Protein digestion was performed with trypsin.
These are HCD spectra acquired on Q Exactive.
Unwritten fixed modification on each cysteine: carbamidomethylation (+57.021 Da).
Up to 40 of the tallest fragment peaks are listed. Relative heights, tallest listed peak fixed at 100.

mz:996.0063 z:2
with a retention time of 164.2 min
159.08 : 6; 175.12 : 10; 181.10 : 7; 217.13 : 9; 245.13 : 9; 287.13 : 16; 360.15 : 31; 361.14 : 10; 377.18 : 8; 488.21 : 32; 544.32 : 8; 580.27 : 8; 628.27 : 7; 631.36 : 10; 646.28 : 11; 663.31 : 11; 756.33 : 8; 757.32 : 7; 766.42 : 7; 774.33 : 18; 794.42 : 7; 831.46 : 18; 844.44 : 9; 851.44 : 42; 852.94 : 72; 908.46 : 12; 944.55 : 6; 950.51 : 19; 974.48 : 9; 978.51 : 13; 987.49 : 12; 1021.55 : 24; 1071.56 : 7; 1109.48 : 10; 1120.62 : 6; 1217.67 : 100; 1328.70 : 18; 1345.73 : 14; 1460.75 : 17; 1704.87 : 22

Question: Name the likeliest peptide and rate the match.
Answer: TGQPFDQPVAVGYSHFLK, probability 0.99

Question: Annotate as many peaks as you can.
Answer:
159.08	b2+
217.13	int. PF-CO
245.13	int. PF
287.13	b3+
360.15	int. PFD
488.21	int. QPFD
544.32	y4+
628.27	b6-H2O+
631.36	y5+
646.28	b6+
756.33	b7-H2O+
757.32	b7-NH3+
774.33	b7+
794.42	y6+
844.44	y15-NH3++
851.44	y7+
852.94	y15++
908.46	y16-NH3++
950.51	y8+
987.49	precursor-NH3++
1021.55	y9+
1120.62	y10+
1217.67	y11+
1328.70	y12-NH3+
1345.73	y12+
1460.75	y13+
1704.87	y15+

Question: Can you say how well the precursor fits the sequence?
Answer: m/z calculated: 996.0047. Resulting error: +1.6 ppm.